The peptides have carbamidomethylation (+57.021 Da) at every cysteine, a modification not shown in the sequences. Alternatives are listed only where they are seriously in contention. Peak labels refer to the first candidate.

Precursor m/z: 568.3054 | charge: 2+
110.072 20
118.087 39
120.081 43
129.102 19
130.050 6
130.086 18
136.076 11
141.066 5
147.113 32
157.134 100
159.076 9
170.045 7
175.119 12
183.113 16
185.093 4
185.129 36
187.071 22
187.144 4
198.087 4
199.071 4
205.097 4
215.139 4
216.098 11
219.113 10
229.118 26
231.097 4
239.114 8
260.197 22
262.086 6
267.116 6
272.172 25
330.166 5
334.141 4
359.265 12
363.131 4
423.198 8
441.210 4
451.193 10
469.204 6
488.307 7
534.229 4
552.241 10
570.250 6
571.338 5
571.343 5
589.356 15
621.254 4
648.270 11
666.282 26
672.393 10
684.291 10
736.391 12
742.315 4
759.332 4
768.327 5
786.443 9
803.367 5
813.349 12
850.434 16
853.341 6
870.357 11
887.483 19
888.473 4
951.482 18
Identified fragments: 147.113 (y1+ +K); 260.197 (y2+ +L); 359.265 (y3+ +V); 488.307 (y4+ +E); 589.356 (y5+ +T); 736.391 (y6+ +M[+15.9949]); 850.434 (y7+ +N); 951.482 (y8+ +T); 185.129 (b2+ +AL); 129.102 (y1-H2O+); 130.086 (y1-NH3+); 571.343 (y5-H2O+); 672.393 (y6-CH4SO+); 887.483 (y8-CH4SO+); 759.332 (b7-H2O+); 157.134 (a2+); 330.166 (int TEV); 363.131 (int TNM[+15.9949])
ID: ALTNM[+15.9949]TEVLK
Conf.: high
PTMs: oxidation on M5 | Chemical formula: C48H86N12O17S | Calculated mass: 1134.5955 Da | Precursor error: +0.7 ppm | Matched intensity: 43% | Bond coverage: 8 of 9 | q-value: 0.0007 | Measured neutral mass: 1134.596 Da | Order not fixed by the main ion series: A1-L2

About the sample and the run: Species listed for the study: Spodoptera frugiperda and Trichoplusia ni. enzyme=trypsin. Fragment peaks have been charge-reduced to 1+ wherever their charge could be determined.